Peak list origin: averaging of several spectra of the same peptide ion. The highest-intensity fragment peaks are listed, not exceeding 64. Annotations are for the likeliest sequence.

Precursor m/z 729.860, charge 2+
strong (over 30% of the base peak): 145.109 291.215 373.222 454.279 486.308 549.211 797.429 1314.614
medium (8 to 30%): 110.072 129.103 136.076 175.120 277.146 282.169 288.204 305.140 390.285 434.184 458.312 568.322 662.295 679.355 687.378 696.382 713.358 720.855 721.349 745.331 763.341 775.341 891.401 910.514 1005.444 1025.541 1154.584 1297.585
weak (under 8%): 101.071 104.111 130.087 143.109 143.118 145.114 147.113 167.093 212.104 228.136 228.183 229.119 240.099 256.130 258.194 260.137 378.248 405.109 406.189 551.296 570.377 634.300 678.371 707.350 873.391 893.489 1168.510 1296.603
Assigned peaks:
101.071,Imm-Q
136.076,Imm-Y
145.109,cleaved tag
229.119,internal DI
277.146,a1
291.215,y1
305.140,b1
406.189,a2
434.184,b2
454.279,y2
549.211,b3
551.296,y3-NH3
568.322,y3
634.300,a4
662.295,b4
678.371,y4-H2O
679.355,y4-NH3
696.382,y4
720.855,precursor-H2O^2+
721.349,precursor-NH3^2+
745.331,b5-H2O
763.341,b5
797.429,y5
873.391,b6-H2O
891.401,b6
893.489,y6-NH3
910.514,y6
1005.444,b7
1025.541,y7
1154.584,y8
1168.510,b8
Assignment: [iTRAQ4plex]-C[Carbamidomethyl]EDITQNYK[iTRAQ4plex] (99%)
Mods: an iTRAQ 4-plex tag on the N-terminus, carbamidomethylation on C1 and an iTRAQ 4-plex tag on K9 | Monoisotopic mass: 1457.7064 Da | Cleavages seen: 8 of 8

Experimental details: Species: Plasmodium falciparum. Fragmentation = HCD.